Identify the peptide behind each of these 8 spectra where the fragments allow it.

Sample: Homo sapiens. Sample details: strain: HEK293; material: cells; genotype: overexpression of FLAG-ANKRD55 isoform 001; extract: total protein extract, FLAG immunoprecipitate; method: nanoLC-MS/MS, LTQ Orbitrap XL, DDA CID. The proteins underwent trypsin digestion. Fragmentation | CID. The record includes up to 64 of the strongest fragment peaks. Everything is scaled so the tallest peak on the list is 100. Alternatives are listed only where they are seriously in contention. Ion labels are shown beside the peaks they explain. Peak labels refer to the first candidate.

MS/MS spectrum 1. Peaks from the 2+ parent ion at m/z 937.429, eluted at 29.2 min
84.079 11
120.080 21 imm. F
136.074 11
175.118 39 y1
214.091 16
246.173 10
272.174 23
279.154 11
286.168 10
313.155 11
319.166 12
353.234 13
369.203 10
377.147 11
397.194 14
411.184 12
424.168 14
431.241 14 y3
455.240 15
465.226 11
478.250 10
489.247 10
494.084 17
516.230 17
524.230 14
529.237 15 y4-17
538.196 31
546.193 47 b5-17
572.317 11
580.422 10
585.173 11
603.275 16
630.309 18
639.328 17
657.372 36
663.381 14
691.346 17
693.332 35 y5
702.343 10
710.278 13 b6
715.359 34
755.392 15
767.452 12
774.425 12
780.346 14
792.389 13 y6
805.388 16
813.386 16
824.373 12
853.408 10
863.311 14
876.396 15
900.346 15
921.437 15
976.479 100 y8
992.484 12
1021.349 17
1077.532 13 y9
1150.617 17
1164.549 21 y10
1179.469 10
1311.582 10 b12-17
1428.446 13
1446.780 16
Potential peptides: {"QATM(ox)DFSTPSVFDQQR": "probable, 90%"}
PTMs: oxidation on M4

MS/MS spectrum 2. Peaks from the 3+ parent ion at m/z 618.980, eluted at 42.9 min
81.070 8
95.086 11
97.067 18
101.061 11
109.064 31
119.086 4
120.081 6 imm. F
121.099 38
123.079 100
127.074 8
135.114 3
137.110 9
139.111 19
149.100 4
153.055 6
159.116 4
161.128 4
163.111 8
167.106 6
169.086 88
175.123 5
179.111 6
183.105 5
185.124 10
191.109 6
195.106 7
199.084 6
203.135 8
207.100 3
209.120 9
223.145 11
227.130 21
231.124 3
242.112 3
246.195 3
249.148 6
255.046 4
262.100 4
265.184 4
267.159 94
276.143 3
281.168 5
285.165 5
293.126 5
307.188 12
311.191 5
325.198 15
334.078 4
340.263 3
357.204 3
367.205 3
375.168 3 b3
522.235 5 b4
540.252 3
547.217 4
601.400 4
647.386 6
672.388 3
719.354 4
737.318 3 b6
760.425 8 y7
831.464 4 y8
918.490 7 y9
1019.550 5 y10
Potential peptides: {"M(ox)NLFQSVTSALDNSLAK": "probable, 90%"}
PTMs: oxidation on M1

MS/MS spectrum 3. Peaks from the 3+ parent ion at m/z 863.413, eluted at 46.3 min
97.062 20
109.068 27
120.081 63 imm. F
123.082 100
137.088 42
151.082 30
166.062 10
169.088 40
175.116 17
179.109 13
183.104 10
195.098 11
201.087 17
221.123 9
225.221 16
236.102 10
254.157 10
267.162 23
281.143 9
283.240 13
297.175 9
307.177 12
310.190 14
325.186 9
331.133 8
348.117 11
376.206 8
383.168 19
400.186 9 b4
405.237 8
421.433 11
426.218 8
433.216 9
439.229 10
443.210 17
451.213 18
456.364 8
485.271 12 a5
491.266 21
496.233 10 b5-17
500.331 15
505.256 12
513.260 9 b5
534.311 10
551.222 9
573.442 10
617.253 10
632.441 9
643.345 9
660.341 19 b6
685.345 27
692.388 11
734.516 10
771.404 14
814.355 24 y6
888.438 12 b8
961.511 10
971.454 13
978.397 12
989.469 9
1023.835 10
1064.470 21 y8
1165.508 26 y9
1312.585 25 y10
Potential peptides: {"QAAELFLDTVSTFTSYELM(ox)DYK": "probable, 90%"}
PTMs: oxidation on M19

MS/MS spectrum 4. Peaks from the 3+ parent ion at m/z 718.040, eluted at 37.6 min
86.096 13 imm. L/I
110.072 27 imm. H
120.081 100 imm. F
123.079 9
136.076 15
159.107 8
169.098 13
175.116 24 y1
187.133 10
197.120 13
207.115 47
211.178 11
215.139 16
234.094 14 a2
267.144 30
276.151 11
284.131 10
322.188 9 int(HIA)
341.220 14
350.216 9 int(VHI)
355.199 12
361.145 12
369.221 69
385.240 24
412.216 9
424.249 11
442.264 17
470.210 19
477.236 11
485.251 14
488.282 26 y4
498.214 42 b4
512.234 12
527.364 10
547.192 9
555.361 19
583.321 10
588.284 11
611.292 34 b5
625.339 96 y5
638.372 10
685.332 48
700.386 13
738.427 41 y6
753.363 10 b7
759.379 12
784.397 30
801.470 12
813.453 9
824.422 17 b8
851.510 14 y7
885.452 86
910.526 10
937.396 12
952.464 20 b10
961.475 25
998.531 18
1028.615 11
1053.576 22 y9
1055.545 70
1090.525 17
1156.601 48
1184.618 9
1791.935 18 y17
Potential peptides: {"TC(cam)VHIAAAAGFSDIIHELAR": "secure, 99%"}
PTMs: carbamidomethylation on C2

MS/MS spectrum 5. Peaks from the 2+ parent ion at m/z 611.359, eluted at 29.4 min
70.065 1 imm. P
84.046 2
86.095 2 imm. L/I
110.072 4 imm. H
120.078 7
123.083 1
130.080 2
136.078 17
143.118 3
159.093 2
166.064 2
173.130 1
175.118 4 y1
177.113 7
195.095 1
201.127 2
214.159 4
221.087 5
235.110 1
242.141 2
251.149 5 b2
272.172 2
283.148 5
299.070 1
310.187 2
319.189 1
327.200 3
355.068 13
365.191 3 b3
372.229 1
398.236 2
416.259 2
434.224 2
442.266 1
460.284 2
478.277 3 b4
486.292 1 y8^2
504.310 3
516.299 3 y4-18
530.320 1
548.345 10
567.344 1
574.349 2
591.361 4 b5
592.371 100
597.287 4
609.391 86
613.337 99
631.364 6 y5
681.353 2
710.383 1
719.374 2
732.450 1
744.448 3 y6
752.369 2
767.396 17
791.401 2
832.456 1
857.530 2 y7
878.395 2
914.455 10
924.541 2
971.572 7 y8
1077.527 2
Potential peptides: {"IHNLIPVM(ox)LR": "probable, 90%"}
PTMs: oxidation on M8

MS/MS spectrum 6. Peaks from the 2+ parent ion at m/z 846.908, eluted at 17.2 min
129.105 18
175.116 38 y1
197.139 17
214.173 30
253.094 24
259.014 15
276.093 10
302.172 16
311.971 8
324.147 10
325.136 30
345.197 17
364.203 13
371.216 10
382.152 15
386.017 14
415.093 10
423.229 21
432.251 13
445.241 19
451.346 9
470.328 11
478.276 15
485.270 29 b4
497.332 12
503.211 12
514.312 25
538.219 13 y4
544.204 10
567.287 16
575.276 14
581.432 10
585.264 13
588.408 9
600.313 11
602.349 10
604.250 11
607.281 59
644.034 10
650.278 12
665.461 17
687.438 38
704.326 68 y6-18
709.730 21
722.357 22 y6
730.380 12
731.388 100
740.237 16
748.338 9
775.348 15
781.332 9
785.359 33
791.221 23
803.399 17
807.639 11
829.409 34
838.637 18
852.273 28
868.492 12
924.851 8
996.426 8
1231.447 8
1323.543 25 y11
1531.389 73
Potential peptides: {"QIKDDNQEIASM(ox)ER": "probable, 90%"}
PTMs: oxidation on M12

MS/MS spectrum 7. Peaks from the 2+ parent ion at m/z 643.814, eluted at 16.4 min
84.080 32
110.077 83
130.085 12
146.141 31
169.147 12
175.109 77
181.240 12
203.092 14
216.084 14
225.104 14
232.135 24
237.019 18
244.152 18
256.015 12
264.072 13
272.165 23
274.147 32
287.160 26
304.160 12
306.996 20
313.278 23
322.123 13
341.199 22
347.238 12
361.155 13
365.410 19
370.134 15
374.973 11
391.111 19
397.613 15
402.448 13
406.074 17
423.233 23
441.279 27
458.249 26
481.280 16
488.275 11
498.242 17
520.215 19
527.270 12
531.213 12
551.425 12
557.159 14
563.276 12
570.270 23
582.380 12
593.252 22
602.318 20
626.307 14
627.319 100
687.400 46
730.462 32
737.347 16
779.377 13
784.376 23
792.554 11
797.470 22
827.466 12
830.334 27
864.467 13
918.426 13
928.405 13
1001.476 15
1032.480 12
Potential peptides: no reliable match

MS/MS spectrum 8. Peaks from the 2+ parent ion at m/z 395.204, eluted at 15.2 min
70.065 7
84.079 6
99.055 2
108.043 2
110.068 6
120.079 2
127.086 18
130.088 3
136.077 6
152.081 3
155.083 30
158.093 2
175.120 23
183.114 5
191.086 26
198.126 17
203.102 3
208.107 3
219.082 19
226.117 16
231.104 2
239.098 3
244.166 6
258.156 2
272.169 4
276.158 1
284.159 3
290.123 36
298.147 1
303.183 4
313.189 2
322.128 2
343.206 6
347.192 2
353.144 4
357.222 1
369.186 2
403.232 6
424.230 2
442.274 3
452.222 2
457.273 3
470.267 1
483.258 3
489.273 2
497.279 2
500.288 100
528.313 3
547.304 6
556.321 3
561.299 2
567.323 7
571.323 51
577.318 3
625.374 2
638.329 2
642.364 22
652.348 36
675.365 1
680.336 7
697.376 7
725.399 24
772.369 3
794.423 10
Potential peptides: unknown